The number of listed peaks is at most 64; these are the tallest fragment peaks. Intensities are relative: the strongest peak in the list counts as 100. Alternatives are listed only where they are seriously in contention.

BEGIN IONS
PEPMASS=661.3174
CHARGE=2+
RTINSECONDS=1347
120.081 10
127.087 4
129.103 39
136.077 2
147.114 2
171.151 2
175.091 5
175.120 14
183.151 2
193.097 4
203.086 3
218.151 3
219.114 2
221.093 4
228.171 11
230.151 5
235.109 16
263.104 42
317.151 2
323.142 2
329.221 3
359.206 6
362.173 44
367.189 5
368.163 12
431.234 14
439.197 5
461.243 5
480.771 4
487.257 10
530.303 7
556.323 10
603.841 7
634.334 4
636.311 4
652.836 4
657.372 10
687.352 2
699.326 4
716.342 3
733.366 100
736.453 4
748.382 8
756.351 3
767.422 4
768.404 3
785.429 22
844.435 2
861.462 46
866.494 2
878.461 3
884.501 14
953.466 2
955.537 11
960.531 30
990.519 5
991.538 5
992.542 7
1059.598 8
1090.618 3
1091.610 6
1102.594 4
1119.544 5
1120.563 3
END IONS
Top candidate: AMEELNFQPSR
ID confidence: confident
Competing matches: none close
Formula: C56H88N16O19S
Mass error: +5.3 ppm
Intensity explained: 18%
From protein: LacI-type HTH domain protein (DEACI_0205, A0A8S0WQW6)
Location: 39-49
Taxon: Acididesulfobacillus acetoxydans
Observed mass: 1320.620 Da
Residues whose order the peaks leave open: A1-M2, F7-Q8, P9-S10
Identified fragments:
mz,ion
120.081,imm F
175.091,a2
175.120,y1
203.086,b2
359.206,y3
431.234,y7++
634.334,y5
748.382,y6
844.435,y7-NH3
861.462,y7
1119.544,y9
Probable second peptide in the scan: GYFAVQTPQGVR/2 at m/z 661.85, with b2 221.093, b3 368.163, b4 439.197, y5 556.323, y6 657.372, y7 785.429, y8 884.501, y9 955.537

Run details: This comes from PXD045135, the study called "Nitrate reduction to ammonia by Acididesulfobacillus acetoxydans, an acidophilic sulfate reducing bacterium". The origin of the sample is Acididesulfobacillus acetoxydans. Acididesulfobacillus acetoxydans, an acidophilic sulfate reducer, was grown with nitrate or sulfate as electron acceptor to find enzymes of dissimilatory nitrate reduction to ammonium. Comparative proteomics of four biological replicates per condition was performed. Sample conditions: strain: DSM 29876; material: cells; medium: anoxic basal medium with glycerol and yeast extract; time: mid-exponential phase; treatment: nitrate as electron acceptor (20 mM nitrate). Digestion: trypsin. Spectra were recorded on Orbitrap Exploris 480 using HCD fragmentation.